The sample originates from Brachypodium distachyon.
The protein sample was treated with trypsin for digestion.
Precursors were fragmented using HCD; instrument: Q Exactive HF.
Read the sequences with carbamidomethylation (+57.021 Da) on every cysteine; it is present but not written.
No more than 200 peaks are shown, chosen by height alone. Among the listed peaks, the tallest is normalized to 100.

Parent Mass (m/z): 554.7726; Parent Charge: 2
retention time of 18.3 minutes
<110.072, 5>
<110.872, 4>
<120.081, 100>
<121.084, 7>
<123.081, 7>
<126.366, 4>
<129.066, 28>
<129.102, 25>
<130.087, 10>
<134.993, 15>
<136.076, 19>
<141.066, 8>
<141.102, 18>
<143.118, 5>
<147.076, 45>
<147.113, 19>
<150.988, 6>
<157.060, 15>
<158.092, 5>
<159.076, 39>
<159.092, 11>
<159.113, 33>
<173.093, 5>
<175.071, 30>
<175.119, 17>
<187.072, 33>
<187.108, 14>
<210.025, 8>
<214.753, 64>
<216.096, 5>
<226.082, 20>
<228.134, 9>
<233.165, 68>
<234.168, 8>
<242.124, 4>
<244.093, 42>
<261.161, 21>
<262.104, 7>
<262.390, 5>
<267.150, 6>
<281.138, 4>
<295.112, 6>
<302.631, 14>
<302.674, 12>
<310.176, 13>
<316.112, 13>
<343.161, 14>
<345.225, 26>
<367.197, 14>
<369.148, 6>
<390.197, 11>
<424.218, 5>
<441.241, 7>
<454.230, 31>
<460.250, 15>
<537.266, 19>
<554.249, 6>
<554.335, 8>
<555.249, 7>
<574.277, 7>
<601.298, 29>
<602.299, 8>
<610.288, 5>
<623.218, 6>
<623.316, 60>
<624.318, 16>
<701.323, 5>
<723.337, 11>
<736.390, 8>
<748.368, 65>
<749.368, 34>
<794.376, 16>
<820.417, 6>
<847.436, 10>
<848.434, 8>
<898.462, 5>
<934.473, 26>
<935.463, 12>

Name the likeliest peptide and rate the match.
1. SSSVFFSGYK 99%

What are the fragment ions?
- Imm-F, 120.081
- Imm-F 13C, 121.084
- y1-18, 129.102
- y1-17, 130.087
- Imm-Y, 136.076
- a2, 147.076
- y1, 147.113
- b2-18, 157.060
- b2, 175.071
- b3-18, 244.093
- b3, 262.104
- y2, 310.176
- b4-18, 343.161
- y3, 367.197
- y7(2+), 424.218
- y4, 454.230
- y5, 601.298
- y5 13C, 602.299
- y6, 748.368
- y6 13C, 749.368
- y7, 847.436
- y7 13C, 848.434
- y8, 934.473

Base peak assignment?
m/z 120.081 is assigned as Imm-F, that is, the immonium ion of phenylalanine.

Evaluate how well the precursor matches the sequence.
Theoretical m/z = 554.7691, thus error = +6.3 ppm.

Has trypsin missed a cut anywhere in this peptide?
No site was missed.

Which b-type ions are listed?
b2 and b3.